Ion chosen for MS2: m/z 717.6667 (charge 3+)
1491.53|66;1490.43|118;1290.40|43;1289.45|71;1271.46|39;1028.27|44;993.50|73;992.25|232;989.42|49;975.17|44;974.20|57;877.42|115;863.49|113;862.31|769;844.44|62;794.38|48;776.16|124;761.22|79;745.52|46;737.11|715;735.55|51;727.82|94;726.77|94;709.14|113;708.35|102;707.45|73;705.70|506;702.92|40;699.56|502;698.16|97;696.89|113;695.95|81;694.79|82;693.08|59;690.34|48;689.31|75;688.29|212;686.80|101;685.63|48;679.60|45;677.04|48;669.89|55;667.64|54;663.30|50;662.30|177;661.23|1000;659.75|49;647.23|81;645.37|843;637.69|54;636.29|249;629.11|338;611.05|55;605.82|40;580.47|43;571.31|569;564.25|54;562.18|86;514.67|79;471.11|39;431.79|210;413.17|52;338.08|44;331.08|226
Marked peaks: 338.08: y2 +YR, 564.25: y4 +PE, 661.23: y5 +P, 331.08: y5^2, 776.16: y6 +D, 877.42: y7 +T, 992.25: y8 +D, 1289.45: y11 +PSI, 645.37: y11^2, 647.23: b4, 761.22: b5 +N, 862.31: b6 +T, 431.79: b6^2, 637.69: b10^2, 688.29: b11^2 +T, 1490.43: b12 +D, 794.38: b13^2 +P, 1271.46: y11-H2O, 636.29: y11-H2O^2, 686.80: y12-H2O^2, 1028.27: b8-H2O, 514.67: b8-H2O^2, 571.31: b9-H2O^2, 737.11: b12-H2O^2, 629.11: b4-H2O or b10-H2O^2, 662.30: y5 isotope, 863.49: b6 isotope, 1290.40: y11 isotope, 1491.53: b12 isotope
Hits:
* (tmt)-AAC(cam)DNTPSIDTDPPEYR	99%
Mods: a TMT 6/10/11-plex tag on the N-terminus and carbamidomethylation on C3 | Elemental formula: C87[13C]4H140N23[15N]O34S | Bonds covered: 9 of 16 | Precursor neutral mass: 2149.978 Da | Stretches of unproven order: A1-D4, P7-I9, P14-E15, Y16-R17

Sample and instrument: Sample source (organism): Saccharomyces cerevisiae. Experimental condition: run type: fraction series; method: TMT 2-plex, multinotch SPS-MS3, Orbitrap Fusion; fraction: fraction 7. Fragments were measured at unit resolution, so match them within 0.5 m/z.